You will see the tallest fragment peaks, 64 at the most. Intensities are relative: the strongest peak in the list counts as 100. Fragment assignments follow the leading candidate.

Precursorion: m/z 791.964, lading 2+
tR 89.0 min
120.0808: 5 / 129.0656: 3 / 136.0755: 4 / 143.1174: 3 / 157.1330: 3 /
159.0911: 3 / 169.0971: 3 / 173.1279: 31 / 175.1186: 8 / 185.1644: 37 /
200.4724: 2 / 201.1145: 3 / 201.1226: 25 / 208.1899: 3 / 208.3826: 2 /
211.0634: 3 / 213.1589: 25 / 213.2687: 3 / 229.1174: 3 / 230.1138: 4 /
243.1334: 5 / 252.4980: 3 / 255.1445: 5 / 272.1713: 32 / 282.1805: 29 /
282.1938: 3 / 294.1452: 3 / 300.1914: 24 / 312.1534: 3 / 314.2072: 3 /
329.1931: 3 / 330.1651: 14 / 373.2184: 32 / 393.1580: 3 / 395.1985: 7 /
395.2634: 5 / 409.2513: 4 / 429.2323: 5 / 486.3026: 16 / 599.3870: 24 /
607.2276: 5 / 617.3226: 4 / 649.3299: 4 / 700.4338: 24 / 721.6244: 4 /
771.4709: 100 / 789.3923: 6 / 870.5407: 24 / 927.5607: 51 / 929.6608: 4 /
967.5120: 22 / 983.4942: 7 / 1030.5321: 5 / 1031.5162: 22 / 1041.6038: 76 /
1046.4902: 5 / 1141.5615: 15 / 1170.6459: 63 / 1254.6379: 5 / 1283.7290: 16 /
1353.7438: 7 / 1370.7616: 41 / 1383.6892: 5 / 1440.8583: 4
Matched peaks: y1 (175.1186), a2 (185.1644), b2 (213.1589), int. LE (243.1334), y2-NH3 (255.1445), y2 (272.1713), b3-H2O (282.1805), b3 (300.1914), int. LSL (314.2072), y3 (373.2184), b4-H2O (395.2634), y4 (486.3026), y5 (599.3870), y6 (700.4338), y7 (771.4709), y8 (870.5407), y9 (927.5607), b10-NH3 (967.5120), y10 (1041.6038), y11 (1170.6459), y12 (1283.7290), y13-NH3 (1353.7438), y13 (1370.7616)
Interpretation: VLSLENGVATLLTPR
Confidence in the match: confident, 99%
Calculated monoisotopic mass: 1581.9090 Da
Matched intensity: 73%
Cleavages seen: 13 of 14
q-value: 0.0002
Protein match: Uncharacterized protein (THSYN_12990, A0A2K8UGP5)
Protein positions: 33-47
Neutral mass: 1581.913 Da
Probably co-isolated: TVELSADTLFAFNR (2+), giving b2 (201.1226), b3 (330.1651), y8 (983.4942), y10 (1141.5615), y11 (1254.6379), y12 (1383.6892)

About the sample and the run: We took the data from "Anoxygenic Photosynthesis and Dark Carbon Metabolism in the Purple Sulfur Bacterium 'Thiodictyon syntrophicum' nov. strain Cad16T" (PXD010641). Species of origin: Candidatus Thiodictyon syntrophicum str. Cad16. Sample conditions: strain: Cad16T; genome: GCA_002813775.1; material: cells from in situ dialysis bag culture; medium: autotrophic Pfennig's medium II; setting: Lake Cadagno chemocline, in situ. Proteolysis was carried out with trypsin. Acquired on Q Exactive with HCD.